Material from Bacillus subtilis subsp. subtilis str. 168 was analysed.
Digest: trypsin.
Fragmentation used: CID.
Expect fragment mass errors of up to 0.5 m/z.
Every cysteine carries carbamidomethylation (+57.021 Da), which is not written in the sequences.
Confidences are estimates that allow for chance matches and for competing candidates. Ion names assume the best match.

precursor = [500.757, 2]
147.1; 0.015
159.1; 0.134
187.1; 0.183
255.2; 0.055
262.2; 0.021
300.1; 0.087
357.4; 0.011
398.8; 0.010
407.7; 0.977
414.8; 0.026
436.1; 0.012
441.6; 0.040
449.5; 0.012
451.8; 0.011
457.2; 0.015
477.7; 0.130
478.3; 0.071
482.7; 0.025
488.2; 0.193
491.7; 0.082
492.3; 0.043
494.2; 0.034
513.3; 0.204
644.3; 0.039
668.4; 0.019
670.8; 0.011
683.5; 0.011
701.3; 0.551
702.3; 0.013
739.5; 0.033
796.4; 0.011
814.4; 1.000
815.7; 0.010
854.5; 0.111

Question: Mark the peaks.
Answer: 147.1 y1 +Q; 262.2 y2 +D; 488.2 y4 +PE; 644.3 y5 +R; 701.3 y6 +G; 814.4 y7 +I; 407.7 y7++; 187.1 b2 +SV; 300.1 b3 +I; 513.3 b5 +GR; 739.5 b7 +PE; 854.5 b8 +D; 796.4 y7-H2O; 159.1 a2; 491.7 p-H2O++; 702.3 y6 iso1

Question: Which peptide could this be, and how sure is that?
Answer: {"SVIGRPEDQ": 0.99}

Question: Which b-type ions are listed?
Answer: b2, b3, b5, b7 and b8.

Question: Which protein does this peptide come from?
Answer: Large ribosomal subunit protein uL30 (rpmD, P19947), residues 11 to 19.